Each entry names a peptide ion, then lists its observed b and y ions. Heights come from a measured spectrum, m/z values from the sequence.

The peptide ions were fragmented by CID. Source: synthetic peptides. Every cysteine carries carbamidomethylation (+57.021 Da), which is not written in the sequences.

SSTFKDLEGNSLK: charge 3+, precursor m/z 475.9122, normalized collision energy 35
147.113	30	y1
174.118	2	y3++
175.071	81	b2
231.140	5	y4++
260.197	7	y2
276.119	12	b3
276.145	12	b5++
324.172	15	y6++
347.229	9	y3
380.714	27	y7++
390.200	34	b7++
423.187	12	b4
438.227	13	y8++
454.722	94	b8++
461.272	23	y4
483.232	4	b9++
502.275	29	y9++
518.293	138	y5
540.254	6	b10++
551.282	10	b5
575.809	222	y10++
583.770	43	b11++
626.333	999	y11++
640.312	13	b12++
647.336	71	y6
666.309	18	b6
669.849	69	y12++
760.420	4	y7
779.393	22	b7
875.447	5	y8
908.436	3	b8

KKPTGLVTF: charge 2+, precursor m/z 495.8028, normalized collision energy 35
166.086	205	y1
228.152	5	b4++
257.197	99	b2
267.134	750	y2
313.205	23	b6++
354.250	44	b3
362.739	95	b7++
366.202	63	y3
413.263	820	b8++
431.755	16	y8++
455.298	55	b4
479.286	46	y4
512.319	16	b5
536.308	17	y5
625.403	209	b6
637.356	25	y6
724.472	999	b7
734.408	314	y7
825.519	207	b8
862.503	117	y8

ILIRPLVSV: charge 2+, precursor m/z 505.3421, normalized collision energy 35
205.118	467	y2
227.175	261	b2
297.210	1	b5++
304.187	46	y3
340.259	35	b3
353.752	4	b6++
392.258	12	y7++
403.287	106	b7++
417.271	3	y4
446.803	799	b8++
448.800	13	y8++
496.361	383	b4
514.324	134	y5
593.413	3	b5
670.425	121	y6
706.497	110	b6
783.509	670	y7
805.566	999	b7
892.598	158	b8
896.593	30	y8

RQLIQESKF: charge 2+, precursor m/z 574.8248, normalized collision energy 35
166.086	64	y1
256.171	21	b4++
285.167	125	b2
294.181	147	y2
320.200	30	b5++
376.203	23	y6++
381.213	284	y3
384.722	27	b6++
398.251	139	b3
428.238	421	b7++
492.285	666	b8++
510.256	161	y4
511.335	557	b4
638.314	55	y5
639.394	423	b5
751.398	71	y6
768.436	999	b6
855.468	958	b7
864.483	28	y7
983.563	159	b8
992.541	6	y8

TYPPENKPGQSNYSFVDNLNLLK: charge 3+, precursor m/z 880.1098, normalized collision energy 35
260.197	31	y2
265.118	201	b2
300.708	8	y5++
362.171	125	b3
373.281	45	y3
415.243	18	y7++
415.706	18	b7++
459.224	79	b4
464.232	9	b8++
464.777	9	y8++
487.324	169	y4
492.743	9	b9++
538.311	25	y9++
556.772	19	b10++
581.827	36	y10++
588.266	39	b5
600.288	75	b11++
600.408	75	y5
657.310	75	b12++
663.359	36	y11++
702.309	93	b6
714.451	531	y6
720.380	93	y12++
738.841	305	b13++
782.357	159	b14++
829.478	999	y7
855.892	508	b15++
856.436	508	y15++
905.426	868	b16++
928.546	944	y8
969.010	178	y17++
984.479	32	b9
1019.961	52	b18++
1026.031	388	y18++
1075.615	638	y9
1112.537	91	b10
1133.524	61	b20++
1162.647	881	y10
1199.569	59	b11
1325.710	177	y11
1439.753	65	y12
1476.675	16	b13
1526.785	74	y13
1808.918	29	y16

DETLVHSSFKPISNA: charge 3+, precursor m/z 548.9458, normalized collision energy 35
204.098	16	y2
245.077	170	b2
291.130	13	y3
315.184	2	y6++
346.124	36	b3
348.172	14	b6++
388.719	9	y7++
404.214	6	y4
432.235	7	y8++
435.204	34	b8++
459.209	43	b4
475.751	24	y9++
508.738	19	b9++
544.280	1	y10++
558.277	8	b5
572.785	5	b10++
593.814	121	y11++
621.312	6	b11++
629.362	33	y6
650.356	166	y12++
677.854	84	b12++
695.336	20	b6
700.880	999	y13++
721.370	131	b13++
765.402	11	y14++
776.430	36	y7
778.391	526	b14++
782.368	5	b7
863.462	8	y8
869.400	12	b8
950.494	10	y9
1016.468	15	b9
1087.553	1	y10
1144.563	1	b10
1186.621	1	y11
1241.616	1	b11

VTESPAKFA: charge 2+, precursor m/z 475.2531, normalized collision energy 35
201.123	416	b2
237.123	311	y2
267.158	60	y5++
330.166	52	b3
357.195	47	b7++
365.218	90	y3
375.195	97	y7++
417.198	657	b4
425.719	142	y8++
430.729	499	b8++
436.255	48	y4
514.251	13	b5
533.308	605	y5
585.288	54	b6
620.340	537	y6
713.383	420	b7
749.383	999	y7
850.430	105	y8
860.451	235	b8

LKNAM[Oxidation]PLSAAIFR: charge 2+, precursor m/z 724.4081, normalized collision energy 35
242.186	58	b2
322.187	42	y2
336.181	2	b6++
356.229	59	b3
389.235	11	y7++
427.266	40	b4
435.271	38	y3
436.239	9	b8++
506.309	61	y4
507.276	20	b10++
511.279	75	y9++
574.302	157	b5
577.346	66	y5
603.819	30	y11++
637.352	27	b12++
664.378	129	y6
667.866	125	y12++
671.354	54	b6
777.462	35	y7
784.439	40	b7
871.471	26	b8
874.515	999	y8
942.508	17	b9
1013.545	21	b10
1021.550	179	y9
1092.587	143	y10
1126.629	36	b11
1206.630	280	y11
1273.697	26	b12
1334.725	1	y12

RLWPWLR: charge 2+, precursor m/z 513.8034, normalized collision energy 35
175.119	523	y1
270.192	90	b2
277.166	10	b4++
286.171	13	y4++
288.203	38	y2
370.206	148	b5++
379.211	42	y5++
426.748	16	b6++
435.753	27	y6++
456.272	557	b3
474.282	63	y3
553.325	77	b4
571.335	480	y4
739.404	600	b5
757.414	512	y5
852.488	999	b6
870.498	614	y6